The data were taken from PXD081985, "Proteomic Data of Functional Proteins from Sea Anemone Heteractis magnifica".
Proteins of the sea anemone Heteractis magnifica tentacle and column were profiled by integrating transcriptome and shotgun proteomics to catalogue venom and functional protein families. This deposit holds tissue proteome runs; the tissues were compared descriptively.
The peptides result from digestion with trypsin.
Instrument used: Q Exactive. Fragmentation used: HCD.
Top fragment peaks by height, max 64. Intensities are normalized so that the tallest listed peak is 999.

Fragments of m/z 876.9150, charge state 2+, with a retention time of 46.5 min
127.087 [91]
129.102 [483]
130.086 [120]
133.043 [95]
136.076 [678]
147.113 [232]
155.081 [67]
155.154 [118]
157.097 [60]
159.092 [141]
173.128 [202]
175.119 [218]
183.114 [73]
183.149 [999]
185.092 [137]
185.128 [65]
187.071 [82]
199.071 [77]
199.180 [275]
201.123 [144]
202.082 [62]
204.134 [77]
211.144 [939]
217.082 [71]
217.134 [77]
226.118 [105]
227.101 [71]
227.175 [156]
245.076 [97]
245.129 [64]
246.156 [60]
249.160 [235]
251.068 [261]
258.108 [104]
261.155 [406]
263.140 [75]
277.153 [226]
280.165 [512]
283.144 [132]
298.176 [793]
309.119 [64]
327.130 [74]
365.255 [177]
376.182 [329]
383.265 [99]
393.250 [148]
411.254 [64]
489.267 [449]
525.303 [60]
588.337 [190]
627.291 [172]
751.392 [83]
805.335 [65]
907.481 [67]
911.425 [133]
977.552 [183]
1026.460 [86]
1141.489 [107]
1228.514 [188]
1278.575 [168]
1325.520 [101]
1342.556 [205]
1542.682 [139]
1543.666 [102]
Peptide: (+26.02)-LASLNSDDC(+57.02)YVLDGGK - high
Share of listed intensity explained: 66%
Bond coverage: 14 of 15
Neutral mass: 1751.815 Da
Residues the ladder does not order: L1-A2
Peak annotations: 129.102 = y1-H2O, 130.086 = y1-NH3, 133.043 = C(cam) immonium, 136.076 = Y immonium, 147.113 = y1, 173.128 = int(SL-CO), 183.114 = int(SL-H2O), 183.149 = a2, 201.123 = int(SL), 202.082 = int(NS), 204.134 = y2, 211.144 = b2, 261.155 = y3, 263.140 = int(YV), 280.165 = b3-H2O, 298.176 = b3, 376.182 = y4, 393.250 = b4-H2O, 489.267 = y5, 525.303 = b5, 588.337 = y6, 751.392 = y7, 911.425 = y8, 1026.460 = y9, 1141.489 = y10, 1228.514 = y11, 1325.520 = y12-NH3, 1342.556 = y12, 1542.682 = y14